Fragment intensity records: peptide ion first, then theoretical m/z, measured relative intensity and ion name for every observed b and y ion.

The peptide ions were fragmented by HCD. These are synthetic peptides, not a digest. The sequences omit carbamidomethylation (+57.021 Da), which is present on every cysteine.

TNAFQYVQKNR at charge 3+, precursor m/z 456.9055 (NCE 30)
175.119 12 y_1
216.098 68 b_2
287.135 10 b_3
289.162 18 y_2
322.696 10 y_5^2
404.227 40 y_6^2
417.257 46 y_3
468.257 60 y_7^2
541.791 84 y_8^2
545.315 76 y_4
577.309 100 y_9^2
634.331 28 y_10^2
644.384 66 y_5
807.447 74 y_6
935.506 30 y_7
1082.574 6 y_8

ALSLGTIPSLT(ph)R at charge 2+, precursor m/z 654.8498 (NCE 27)
175.119 7 y_1
185.128 19 b_2
272.160 27 b_3
385.245 5 b_4
442.266 4 b_5
543.314 6 b_6
653.302 100 y_5
656.398 6 b_7
766.386 18 y_6
867.434 19 y_7
924.455 61 y_8
1037.539 12 y_9
1124.571 22 y_10

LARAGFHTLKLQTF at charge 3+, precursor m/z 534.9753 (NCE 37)
166.086 100 y_1
185.128 15 b_2
267.134 41 y_2
341.230 7 b_3
377.211 47 b_7^2
412.267 3 b_4
427.735 84 b_8^2
469.288 13 b_5
484.277 37 b_9^2
548.325 22 b_10^2
604.867 23 b_11^2
616.357 94 b_6
631.848 3 y_11^2
636.372 12 y_5
668.896 15 b_12^2
719.420 4 b_13^2
749.456 5 y_6
753.415 20 b_7
850.503 7 y_7
854.463 8 b_8
967.547 20 b_9

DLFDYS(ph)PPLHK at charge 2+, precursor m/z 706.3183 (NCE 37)
147.113 19 y_1
229.118 35 b_2
284.172 19 y_2
376.187 6 b_3
494.309 13 y_4
591.361 100 y_5
758.360 5 y_6
921.423 5 y_7
1036.450 5 y_8

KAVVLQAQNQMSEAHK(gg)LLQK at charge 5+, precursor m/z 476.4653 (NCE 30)
147.113 15 y_1
200.139 2 b_2
256.184 2 b_5^2
275.171 4 y_2
299.208 10 b_3
320.213 2 b_6^2
388.255 3 y_3
398.276 37 b_4
440.772 5 y_6^2
476.290 100 y_7^2
476.782 12 b_9^2
501.340 4 y_4
511.360 14 b_5
540.812 6 y_8^2
584.328 32 y_9^2
639.419 4 b_6
649.848 11 y_10^2
710.456 4 b_7
713.877 3 y_11^2
743.477 5 y_5
770.899 7 y_12^2
870.446 2 y_14^2
880.536 3 y_6
952.557 2 b_9

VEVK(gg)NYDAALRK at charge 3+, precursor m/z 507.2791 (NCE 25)
147.113 2 y_1
229.118 55 b_2
244.171 2 y_4^2
279.690 15 y_5^2
303.214 3 y_2
328.187 5 b_3
337.203 4 y_6^2
416.298 10 y_3
418.735 5 y_7^2
424.219 2 b_6^2
475.756 7 y_8^2
481.733 5 b_7^2
487.335 18 y_4
517.251 1 b_8^2
558.372 32 y_5
570.325 4 b_4
596.825 34 y_9^2
646.359 100 y_10^2
673.399 22 y_6
684.367 4 b_5
687.362 1 b_11^2
710.881 45 y_11^2
836.462 6 y_7
950.505 9 y_8
962.458 3 b_7

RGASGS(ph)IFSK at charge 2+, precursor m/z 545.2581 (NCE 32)
147.113 64 y_1
234.145 100 y_2
381.213 33 y_3
429.220 6 b_5
494.297 7 y_4
596.219 4 b_6
709.303 4 b_7
856.371 11 b_8

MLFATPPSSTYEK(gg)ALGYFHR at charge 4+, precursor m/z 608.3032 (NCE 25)
175.119 3 y_1
245.132 41 b_2
312.178 2 y_2
392.200 10 b_3
459.246 6 y_3
463.237 5 b_4
553.299 5 y_8^2
564.285 13 b_5
590.625 4 y_14^3
617.820 3 y_9^2
622.310 3 y_4
622.976 100 y_15^3
656.659 26 y_16^3
679.331 16 y_5
680.338 10 y_17^3
699.352 35 y_10^2
729.360 3 y_18^3
749.875 4 y_11^2
792.415 10 y_6
793.392 12 y_12^2
836.908 16 y_13^2
885.434 36 y_14^2
933.960 45 y_15^2
984.484 9 y_16^2
1020.003 3 y_17^2

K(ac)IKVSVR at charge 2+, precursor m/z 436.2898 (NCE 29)
175.119 18 y_1
274.187 1 y_2
284.197 13 b_2
294.695 5 y_5^2
351.237 1 y_6^2
361.219 18 y_3
460.288 35 y_4
511.360 5 b_4
588.383 100 y_5
598.392 1 b_5
701.467 21 y_6

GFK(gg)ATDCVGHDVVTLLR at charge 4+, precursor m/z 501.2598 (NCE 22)
175.119 6 y_1
201.147 4 y_3^2
205.097 9 b_2
251.671 13 y_4^2
288.203 23 y_2
301.205 3 y_5^2
310.164 7 b_5^2
367.677 7 b_6^2
401.287 29 y_3
423.564 9 y_11^3
447.235 20 b_3
447.692 3 b_7^2
461.906 4 y_12^3
476.782 4 y_8^2
502.335 97 y_4
505.293 34 y_9^2
518.272 11 b_4
519.268 9 y_14^3
534.584 4 b_14^3
554.827 32 y_10^2
599.981 73 y_15^3
601.403 16 y_5
619.320 7 b_5
634.843 48 y_11^2
651.780 13 b_11^2
692.356 43 y_12^2
701.314 100 b_12^2
734.347 8 b_6
742.880 18 y_13^2
750.849 29 b_13^2
778.398 5 y_14^2
801.372 13 b_14^2
894.377 3 b_7

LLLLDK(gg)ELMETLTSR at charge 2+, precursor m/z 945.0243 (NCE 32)
175.119 8 y_1
227.175 100 b_2
262.151 13 y_2
340.259 56 b_3
363.199 23 y_3
476.283 17 y_4
577.330 39 y_5
661.343 9 y_10^2
706.373 46 y_6
707.387 8 b_11^2
718.856 13 y_11^2
775.398 26 y_12^2
810.508 10 b_6
831.940 27 y_13^2
837.413 76 y_7
888.482 15 y_14^2
950.498 83 y_8
1052.635 12 b_8
1079.540 96 y_9
1183.676 4 b_9
1321.678 47 y_10
1436.705 91 y_11
1549.789 43 y_12
1662.873 17 y_13

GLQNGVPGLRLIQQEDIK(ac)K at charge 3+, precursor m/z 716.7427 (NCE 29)
147.113 3 y_1
171.113 6 b_2
299.171 4 b_3
317.218 9 y_2
430.302 4 y_3
545.329 2 y_4
569.304 1 b_6
741.936 2 y_12^2
790.462 100 y_13^2
839.996 6 y_14^2
868.507 21 y_15^2
916.505 1 b_17^2
925.528 34 y_16^2
930.489 1 y_7
989.558 6 y_17^2

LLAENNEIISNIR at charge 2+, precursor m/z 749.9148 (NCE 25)
175.119 15 y_1
227.175 70 b_2
288.203 10 y_2
298.213 30 b_3
402.246 16 y_3
427.255 16 b_4
489.278 100 y_4
536.791 7 y_9^2
541.298 8 b_5
601.312 7 y_10^2
602.362 93 y_5
636.831 39 y_11^2
655.341 5 b_6
693.373 17 y_12^2
715.446 66 y_6
784.384 16 b_7
844.489 33 y_7
897.468 12 b_8
958.532 33 y_8
1010.552 8 b_9
1072.575 55 y_9
1097.584 1 b_10
1201.617 36 y_10
1211.627 1 b_11
1272.654 67 y_11
1324.711 2 b_12
1385.738 2 y_12

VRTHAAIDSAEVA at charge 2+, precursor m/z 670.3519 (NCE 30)
189.123 12 y_2
318.682 3 b_6^2
357.224 2 b_3
375.224 5 b_7^2
432.738 16 b_8^2
476.254 22 b_9^2
494.283 3 b_4
511.773 25 b_10^2
565.320 5 b_5
576.294 100 b_11^2
625.828 20 b_12^2
636.358 6 b_6
749.442 11 b_7
864.469 11 b_8
951.501 2 b_9
1022.538 11 b_10
1151.580 28 b_11